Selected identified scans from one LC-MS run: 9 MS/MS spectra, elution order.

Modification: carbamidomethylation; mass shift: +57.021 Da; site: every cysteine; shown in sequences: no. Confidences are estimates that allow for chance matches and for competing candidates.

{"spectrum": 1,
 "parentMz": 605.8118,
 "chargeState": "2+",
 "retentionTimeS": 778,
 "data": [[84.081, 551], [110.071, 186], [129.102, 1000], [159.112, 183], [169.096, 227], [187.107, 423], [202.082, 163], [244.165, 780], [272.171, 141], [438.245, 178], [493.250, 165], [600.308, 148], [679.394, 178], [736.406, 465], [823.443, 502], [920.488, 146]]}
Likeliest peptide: VSSNSGGALGHPK (prob. 99%)
Formula: C50H83N17O18; Backbone bonds with an ion: 6 of 12; Neutral mass: 1209.609 Da
Explained peaks:
* 129.102 = y1-18
* 244.165 = y2
* 84.081 = immonium K-17
* 823.443 = y9
* 736.406 = y8
* 187.107 = b2
* 169.096 = b2-18
* 110.071 = immonium H
* 159.112 = a2
* 438.245 = y4
* 679.394 = y7
* 202.082 = int(SN)

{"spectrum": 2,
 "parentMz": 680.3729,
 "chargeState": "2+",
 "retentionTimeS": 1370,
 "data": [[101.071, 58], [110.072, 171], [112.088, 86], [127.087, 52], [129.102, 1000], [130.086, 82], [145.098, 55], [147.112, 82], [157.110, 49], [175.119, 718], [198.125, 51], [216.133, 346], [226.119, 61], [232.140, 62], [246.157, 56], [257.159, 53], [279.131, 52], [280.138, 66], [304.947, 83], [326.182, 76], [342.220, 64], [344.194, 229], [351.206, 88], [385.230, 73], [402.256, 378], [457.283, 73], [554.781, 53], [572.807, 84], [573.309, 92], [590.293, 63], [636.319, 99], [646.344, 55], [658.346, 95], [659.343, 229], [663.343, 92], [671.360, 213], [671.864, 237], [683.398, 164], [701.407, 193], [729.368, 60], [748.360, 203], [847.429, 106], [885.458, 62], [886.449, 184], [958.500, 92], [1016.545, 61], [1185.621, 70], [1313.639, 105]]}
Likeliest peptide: SKQLSDIADARR (prob. 99%)
Formula: C55H98N20O20; Backbone bonds with an ion: 6 of 11; Neutral mass: 1358.731 Da
Explained peaks:
* 175.119 = y1
* 402.256 = y3
* 216.133 = b2
* 671.864 = p-17^2
* 659.343 = b6
* 344.194 = b3
* 671.360 = p-18^2
* 701.407 = y6
* 886.449 = y8-17
* 683.398 = y6-18
* 958.500 = b9
* 573.309 = y10^2 iso1
* 351.206 = y6^2
* 112.088 = immonium R-17
* 572.807 = y10^2
* 326.182 = b3-18
* 457.283 = b4
* 385.230 = y3-17
* 1185.621 = b11
* 885.458 = y8-18
* 1016.545 = y9
* 101.071 = immonium Q
* 257.159 = int(KQ)
* 198.125 = b2-18
* 157.110 = y1-18

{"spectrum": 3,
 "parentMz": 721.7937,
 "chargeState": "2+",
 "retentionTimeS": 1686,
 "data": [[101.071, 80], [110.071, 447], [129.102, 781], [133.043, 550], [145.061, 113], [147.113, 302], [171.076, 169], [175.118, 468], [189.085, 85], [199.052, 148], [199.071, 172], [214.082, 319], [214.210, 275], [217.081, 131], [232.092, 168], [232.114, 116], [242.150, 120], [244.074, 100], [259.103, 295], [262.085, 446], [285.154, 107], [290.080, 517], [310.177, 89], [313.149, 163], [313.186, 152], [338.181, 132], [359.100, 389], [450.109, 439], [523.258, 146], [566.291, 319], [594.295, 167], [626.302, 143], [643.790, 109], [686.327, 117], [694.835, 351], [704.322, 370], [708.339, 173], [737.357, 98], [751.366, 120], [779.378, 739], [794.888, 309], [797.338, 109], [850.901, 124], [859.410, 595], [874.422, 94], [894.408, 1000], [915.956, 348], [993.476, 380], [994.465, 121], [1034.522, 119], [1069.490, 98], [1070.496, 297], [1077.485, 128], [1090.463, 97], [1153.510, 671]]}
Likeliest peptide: CECVDANAGQYR (prob. 99%)
Formula: C56H87N19O22S2; Backbone bonds with an ion: 9 of 11; Neutral mass: 1441.573 Da
Explained peaks:
* 894.408 = y8
* 779.378 = y7
* 1153.510 = y10
* 133.043 = a1
* 290.080 = b2
* 175.118 = y1
* 262.085 = a2
* 450.109 = b3
* 993.476 = y9
* 708.339 = y6
* 594.295 = y5
* 523.258 = y4
* 338.181 = y2
* 101.071 = immonium Q

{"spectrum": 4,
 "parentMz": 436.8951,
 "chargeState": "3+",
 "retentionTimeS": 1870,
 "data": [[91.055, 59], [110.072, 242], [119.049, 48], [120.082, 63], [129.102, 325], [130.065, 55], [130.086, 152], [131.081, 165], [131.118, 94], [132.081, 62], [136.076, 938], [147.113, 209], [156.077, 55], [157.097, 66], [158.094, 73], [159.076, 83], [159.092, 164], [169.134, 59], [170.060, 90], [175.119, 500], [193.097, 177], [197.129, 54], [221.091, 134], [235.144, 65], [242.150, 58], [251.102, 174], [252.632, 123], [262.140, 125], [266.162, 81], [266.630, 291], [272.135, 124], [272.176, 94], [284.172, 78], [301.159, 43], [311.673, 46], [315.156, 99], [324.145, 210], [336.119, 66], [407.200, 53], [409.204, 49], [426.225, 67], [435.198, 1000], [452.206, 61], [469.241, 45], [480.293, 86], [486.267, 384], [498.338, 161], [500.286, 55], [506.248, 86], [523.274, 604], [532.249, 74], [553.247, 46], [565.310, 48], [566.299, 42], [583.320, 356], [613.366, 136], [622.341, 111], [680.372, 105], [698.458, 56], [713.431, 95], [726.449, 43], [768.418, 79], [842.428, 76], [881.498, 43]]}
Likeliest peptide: DRYPPPPPVDR (prob. 99%)
Formula: C59H89N17O17; Backbone bonds with an ion: 7 of 10; Neutral mass: 1307.663 Da
Explained peaks:
* 435.198 = b3
* 136.076 = immonium Y
* 175.119 = y1
* 486.267 = y4
* 583.320 = y5
* 266.630 = b4^2
* 272.135 = b2
* 680.372 = y6
* 315.156 = b5^2
* 532.249 = b4
* 158.094 = y1-17
* 169.134 = int(PV-28)
* 197.129 = int(PV)
* 407.200 = a3
* 565.310 = y5-18
* 469.241 = y4-17
* 566.299 = y5-17

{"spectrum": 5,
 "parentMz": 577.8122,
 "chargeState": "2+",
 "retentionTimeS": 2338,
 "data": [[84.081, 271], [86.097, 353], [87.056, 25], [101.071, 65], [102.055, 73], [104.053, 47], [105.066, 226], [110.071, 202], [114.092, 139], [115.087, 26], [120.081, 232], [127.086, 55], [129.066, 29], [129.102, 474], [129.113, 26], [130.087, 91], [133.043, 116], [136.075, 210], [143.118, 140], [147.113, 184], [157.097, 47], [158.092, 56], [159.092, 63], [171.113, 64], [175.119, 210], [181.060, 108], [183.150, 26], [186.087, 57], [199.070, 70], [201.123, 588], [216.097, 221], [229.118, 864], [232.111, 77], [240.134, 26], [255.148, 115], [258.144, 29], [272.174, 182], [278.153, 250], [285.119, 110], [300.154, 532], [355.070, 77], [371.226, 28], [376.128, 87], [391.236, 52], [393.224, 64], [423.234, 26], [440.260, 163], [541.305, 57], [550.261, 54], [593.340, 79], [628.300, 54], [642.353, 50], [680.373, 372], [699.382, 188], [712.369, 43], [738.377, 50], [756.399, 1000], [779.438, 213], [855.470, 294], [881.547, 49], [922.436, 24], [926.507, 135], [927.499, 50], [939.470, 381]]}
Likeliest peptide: DLAVGGTTPAPR (prob. 99%)
Formula: C49H83N15O17; Backbone bonds with an ion: 9 of 11; Neutral mass: 1153.610 Da
Explained peaks:
* 756.399 = y8
* 229.118 = b2
* 201.123 = a2
* 300.154 = b3
* 129.102 = int(VG-28)
* 86.097 = immonium L/I
* 855.470 = y9
* 175.119 = y1
* 699.382 = y7
* 272.174 = y2
* 440.260 = y4
* 143.118 = int(AV-28)
* 926.507 = y10
* 255.148 = y2-17
* 171.113 = int(AV)
* 541.305 = y5
* 158.092 = y1-17
* 738.377 = y8-18
* 642.353 = y6
* 157.097 = int(VG)
* 423.234 = y4-17
* 129.113 = immonium R
Probably co-isolated: SQCVSTVAFR, 2+, precursor 577.79. Ions: b2 216.097, b3 376.128, y3 393.224, y5 593.340, y6 680.373, y7 779.438, y8 939.470

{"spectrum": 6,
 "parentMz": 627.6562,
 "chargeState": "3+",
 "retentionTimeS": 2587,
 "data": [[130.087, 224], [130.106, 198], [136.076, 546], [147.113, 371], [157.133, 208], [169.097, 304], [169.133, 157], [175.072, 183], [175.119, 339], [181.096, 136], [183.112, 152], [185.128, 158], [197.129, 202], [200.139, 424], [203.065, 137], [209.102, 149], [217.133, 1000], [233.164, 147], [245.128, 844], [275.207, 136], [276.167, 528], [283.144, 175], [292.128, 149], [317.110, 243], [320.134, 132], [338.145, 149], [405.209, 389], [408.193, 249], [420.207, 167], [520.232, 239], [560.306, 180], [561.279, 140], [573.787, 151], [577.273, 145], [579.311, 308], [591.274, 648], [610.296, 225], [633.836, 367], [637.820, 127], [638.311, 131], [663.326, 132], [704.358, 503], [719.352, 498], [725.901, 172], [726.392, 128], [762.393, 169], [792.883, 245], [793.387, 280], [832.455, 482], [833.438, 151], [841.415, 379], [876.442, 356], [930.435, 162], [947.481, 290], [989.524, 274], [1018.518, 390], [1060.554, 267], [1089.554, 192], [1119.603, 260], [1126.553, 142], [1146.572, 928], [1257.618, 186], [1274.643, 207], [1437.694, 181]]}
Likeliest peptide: AKPFYQGAADKLADETR (prob. 99%)
Formula: C83H129N23O27; Backbone bonds with an ion: 15 of 16; Neutral mass: 1879.947 Da
Explained peaks:
* 217.133 = int(PF-28)
* 1146.572 = y11
* 245.128 = int(PF)
* 591.274 = y5
* 136.076 = immonium Y
* 276.167 = y2
* 704.358 = y6
* 719.352 = y13^2
* 832.455 = y7
* 200.139 = b2
* 1018.518 = y9
* 405.209 = y3
* 841.415 = y15^2
* 175.119 = y1
* 947.481 = y8
* 793.387 = y14^2 iso1
* 408.193 = int(PFY)
* 792.883 = y14^2
* 520.232 = y4
* 157.133 = int(LA-28)
* 1274.643 = y12
* 1089.554 = y10
* 1257.618 = y12-17
* 1437.694 = y13
* 185.128 = int(LA)
* 183.112 = b2-17
* 573.787 = y11^2
* 292.128 = int(YQ)
* 561.279 = y15^3
* 637.820 = y12^2

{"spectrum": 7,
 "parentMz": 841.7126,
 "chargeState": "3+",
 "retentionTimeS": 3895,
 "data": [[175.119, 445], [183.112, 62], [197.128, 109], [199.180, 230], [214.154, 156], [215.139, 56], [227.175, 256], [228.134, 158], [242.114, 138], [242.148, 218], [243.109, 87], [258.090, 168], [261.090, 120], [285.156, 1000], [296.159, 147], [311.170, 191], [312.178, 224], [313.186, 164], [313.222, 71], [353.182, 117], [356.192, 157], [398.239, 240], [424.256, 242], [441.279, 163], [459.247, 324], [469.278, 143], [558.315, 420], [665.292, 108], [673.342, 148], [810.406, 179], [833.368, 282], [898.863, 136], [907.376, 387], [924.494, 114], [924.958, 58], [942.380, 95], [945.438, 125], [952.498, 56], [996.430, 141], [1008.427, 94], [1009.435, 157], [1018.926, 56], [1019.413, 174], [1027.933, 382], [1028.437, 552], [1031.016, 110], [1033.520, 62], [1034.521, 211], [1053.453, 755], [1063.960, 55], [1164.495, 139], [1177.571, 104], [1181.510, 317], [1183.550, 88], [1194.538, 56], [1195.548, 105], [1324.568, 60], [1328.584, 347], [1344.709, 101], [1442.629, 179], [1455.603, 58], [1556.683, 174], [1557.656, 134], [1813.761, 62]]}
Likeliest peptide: GVQLAPGSPCNNFQGYCDVFHR (prob. 99%)
Formula: C109H159N33O33S2; Backbone bonds with an ion: 16 of 21; Neutral mass: 2522.116 Da
Explained peaks:
* 285.156 = b3
* 1053.453 = y8
* 1028.437 = y17^2 iso1
* 175.119 = y1
* 558.315 = y4
* 907.376 = y14^2
* 1027.933 = y17^2
* 1328.584 = y10
* 459.247 = y3
* 1181.510 = y9
* 833.368 = y6
* 398.239 = b4
* 312.178 = y2
* 242.148 = int(QL)
* 1442.629 = y11
* 1556.683 = y12
* 1019.413 = y17-17^2
* 258.090 = int(PC)
* 313.186 = int(QLA)
* 441.279 = a5
* 228.134 = int(VQ)
* 214.154 = int(QL-28)
* 673.342 = y5
* 469.278 = b5
* 996.430 = y7
* 1164.495 = y9-17
* 242.114 = int(PGS)
* 898.863 = y14-17^2
* 1195.548 = b12
* 942.380 = y15-17^2
* 1813.761 = y14
* 1018.926 = y17-18^2

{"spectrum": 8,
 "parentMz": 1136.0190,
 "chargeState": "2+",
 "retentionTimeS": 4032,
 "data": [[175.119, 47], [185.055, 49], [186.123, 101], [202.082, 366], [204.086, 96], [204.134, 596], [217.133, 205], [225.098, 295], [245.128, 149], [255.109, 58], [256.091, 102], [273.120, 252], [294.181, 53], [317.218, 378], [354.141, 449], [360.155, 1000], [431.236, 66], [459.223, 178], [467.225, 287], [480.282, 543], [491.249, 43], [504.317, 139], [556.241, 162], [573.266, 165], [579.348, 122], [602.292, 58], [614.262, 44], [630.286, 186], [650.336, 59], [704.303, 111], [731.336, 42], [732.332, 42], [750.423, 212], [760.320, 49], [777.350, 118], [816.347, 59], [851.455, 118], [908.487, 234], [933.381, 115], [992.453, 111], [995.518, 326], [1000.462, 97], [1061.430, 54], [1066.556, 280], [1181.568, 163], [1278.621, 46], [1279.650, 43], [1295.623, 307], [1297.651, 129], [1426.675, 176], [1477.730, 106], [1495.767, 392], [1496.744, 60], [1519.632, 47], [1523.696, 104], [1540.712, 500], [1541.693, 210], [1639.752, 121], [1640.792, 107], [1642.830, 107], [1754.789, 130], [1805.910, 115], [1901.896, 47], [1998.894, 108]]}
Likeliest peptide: NSAPFDVNMNDASGTGNVYIGK (prob. 99%)
Formula: C96H147N27O35S; Backbone bonds with an ion: 18 of 21; Neutral mass: 2270.023 Da
Explained peaks:
* 360.155 = int(PFD)
* 204.134 = y2
* 480.282 = y4
* 1540.712 = y15
* 317.218 = y3
* 202.082 = b2
* 995.518 = y10
* 1295.623 = y13
* 1066.556 = y11
* 273.120 = b3
* 908.487 = y9
* 750.423 = y7
* 459.223 = int(PFDV)
* 1426.675 = y14
* 573.266 = int(PFDVN)
* 1181.568 = y12
* 245.128 = a3
* 1754.789 = y17
* 579.348 = y5
* 1639.752 = y16
* 851.455 = y8
* 704.303 = int(PFDVNM)
* 1998.894 = y19
* 1523.696 = y15-17
* 256.091 = b3-17
* 186.123 = y2-18
* 255.109 = b3-18
* 185.055 = b2-17
* 1901.896 = y18
* 1278.621 = y13-17
* 614.262 = b6-18
* 731.336 = b7

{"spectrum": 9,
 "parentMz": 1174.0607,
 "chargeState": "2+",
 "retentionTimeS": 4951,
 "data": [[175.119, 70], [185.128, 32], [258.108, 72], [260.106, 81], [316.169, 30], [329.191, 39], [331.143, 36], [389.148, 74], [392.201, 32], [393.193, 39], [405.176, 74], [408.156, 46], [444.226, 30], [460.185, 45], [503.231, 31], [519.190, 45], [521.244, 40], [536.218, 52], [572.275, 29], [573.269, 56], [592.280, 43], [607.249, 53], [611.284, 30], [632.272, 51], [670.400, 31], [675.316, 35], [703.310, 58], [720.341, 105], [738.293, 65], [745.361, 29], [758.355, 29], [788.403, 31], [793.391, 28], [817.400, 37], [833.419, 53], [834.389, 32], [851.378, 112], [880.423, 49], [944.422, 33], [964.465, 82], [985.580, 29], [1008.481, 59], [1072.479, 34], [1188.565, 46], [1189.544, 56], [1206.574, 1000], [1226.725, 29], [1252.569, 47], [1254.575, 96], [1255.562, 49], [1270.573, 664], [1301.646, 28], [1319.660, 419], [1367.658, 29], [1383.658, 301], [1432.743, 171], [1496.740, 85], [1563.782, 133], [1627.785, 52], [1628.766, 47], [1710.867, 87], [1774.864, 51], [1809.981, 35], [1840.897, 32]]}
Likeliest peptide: LAMQEFMILPTGASSFTEAM(ox)R (prob. 99%)
Formula: C102H163N25O32S3; Backbone bonds with an ion: 12 of 20; Neutral mass: 2346.107 Da
Explained peaks:
* 1206.574 = y12-64
* 1270.573 = y12
* 1319.660 = y13-64
* 1383.658 = y13
* 1432.743 = y14-64
* 1563.782 = y15-64
* 851.378 = b7
* 720.341 = b6
* 1496.740 = y14
* 964.465 = b8
* 405.176 = int(QEF)
* 389.148 = int(MQE)
* 175.119 = y1
* 1008.481 = y10-64
* 703.310 = b6-17
* 573.269 = b5
* 1627.785 = y15
* 536.218 = int(MQEF)
* 1774.864 = y16
* 880.423 = y8-64
* 1252.569 = y12-18
* 408.156 = int(EFM)
* 460.185 = int(AMQE)
* 521.244 = int(EFMI)
* 329.191 = y3-64
* 393.193 = y3
* 331.143 = int(AMQ)
* 1072.479 = y10
* 944.422 = y8
* 392.201 = int(FMI)
* 185.128 = b2
* 316.169 = b3
* 444.226 = b4

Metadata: The analysed material came from Dreissena polymorpha. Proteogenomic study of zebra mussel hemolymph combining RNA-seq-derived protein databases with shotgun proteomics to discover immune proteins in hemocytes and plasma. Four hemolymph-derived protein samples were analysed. Proteolysis: trypsin. What were the spectra measured on? Q Exactive.